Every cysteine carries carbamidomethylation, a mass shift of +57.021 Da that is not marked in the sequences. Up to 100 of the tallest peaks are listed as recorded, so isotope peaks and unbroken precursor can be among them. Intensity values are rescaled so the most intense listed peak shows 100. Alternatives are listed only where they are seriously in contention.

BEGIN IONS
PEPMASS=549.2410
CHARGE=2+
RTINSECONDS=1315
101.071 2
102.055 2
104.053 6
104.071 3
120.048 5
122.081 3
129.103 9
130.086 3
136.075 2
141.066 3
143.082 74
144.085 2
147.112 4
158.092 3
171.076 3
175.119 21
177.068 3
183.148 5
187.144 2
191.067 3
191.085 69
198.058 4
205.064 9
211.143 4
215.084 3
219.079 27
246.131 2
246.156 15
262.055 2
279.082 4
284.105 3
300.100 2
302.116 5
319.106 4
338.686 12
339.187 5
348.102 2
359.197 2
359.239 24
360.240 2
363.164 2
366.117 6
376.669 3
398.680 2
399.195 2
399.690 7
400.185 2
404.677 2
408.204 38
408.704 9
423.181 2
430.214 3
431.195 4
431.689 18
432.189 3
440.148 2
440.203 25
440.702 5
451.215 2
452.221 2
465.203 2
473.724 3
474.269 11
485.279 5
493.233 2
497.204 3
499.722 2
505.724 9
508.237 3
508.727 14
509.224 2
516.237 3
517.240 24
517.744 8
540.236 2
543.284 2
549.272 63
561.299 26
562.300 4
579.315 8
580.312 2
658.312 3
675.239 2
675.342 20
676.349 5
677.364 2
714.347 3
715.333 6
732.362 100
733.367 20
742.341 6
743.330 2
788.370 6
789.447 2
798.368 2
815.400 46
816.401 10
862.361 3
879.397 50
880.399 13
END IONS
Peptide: SMM(ox)GNSDLAR (high)
PTMs: oxidation on M3
Formula: C41H72N14O17S2
Share of listed intensity explained: 67%
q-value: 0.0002
Protein match: Large ribosomal subunit protein uL4 C-terminal domain-containing protein (AXG93_2779s1090, A0A176W4M1)
Taxon: Marchantia polymorpha
Stretches of unproven order: none
Fragment annotation: y7 = 732.36, a2 = 191.09, y8 = 879.40, y8-CH4SO = 815.40, y8-CH4SO²⁺ = 408.20, b2 = 219.08, y5 = 561.30, y8²⁺ = 440.20, precursor-CH4SO²⁺ = 517.24, y3 = 359.24, y1 = 175.12, y7+i = 733.37, y6 = 675.34, y8-NH3²⁺ = 431.69, y2 = 246.16, y8+i = 880.40, y4 = 474.27, y8-CH4SO+i = 816.40, y8-CH4SO²⁺+i = 408.70, internal-M(ox)G = 205.06, y9²⁺ = 505.72, precursor-CH4SO²⁺+i = 517.74, Imm-M = 104.05, b3 = 366.12, y7-NH3 = 715.33, b3-CH4SO = 302.12, y8²⁺+i = 440.70, y6+i = 676.35, internal-M(ox)GN = 319.11, internal-MM(ox) = 279.08, y8-H2O²⁺ = 431.20, y5+i = 562.30, y9-CH4SO²⁺ = 473.72, y8-NH3²⁺+i = 432.19, y6-NH3 = 658.31, internal-M(ox)G-CO = 177.07, y1-NH3 = 158.09, y7-H2O = 714.35, y3+i = 360.24, y5-H2O = 543.28, precursor-H2O²⁺ = 540.24, b7-CH4SO = 675.24, b3-H2O = 348.10

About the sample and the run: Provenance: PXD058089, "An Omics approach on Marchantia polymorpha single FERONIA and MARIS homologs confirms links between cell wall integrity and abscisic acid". The sample originates from Marchantia polymorpha. Recorded for this sample: run type: fraction series; material: thallus with rhizoids; pooled conditions: Tak-1, Tak-2, Mpfer-1, Mpmri-1; extract: strong cation exchange fractionation; fraction: SCX fraction 6. Proteins were subjected to digestion with trypsin. The mass spectrometer used was Q Exactive Plus, with HCD as the fragmentation method.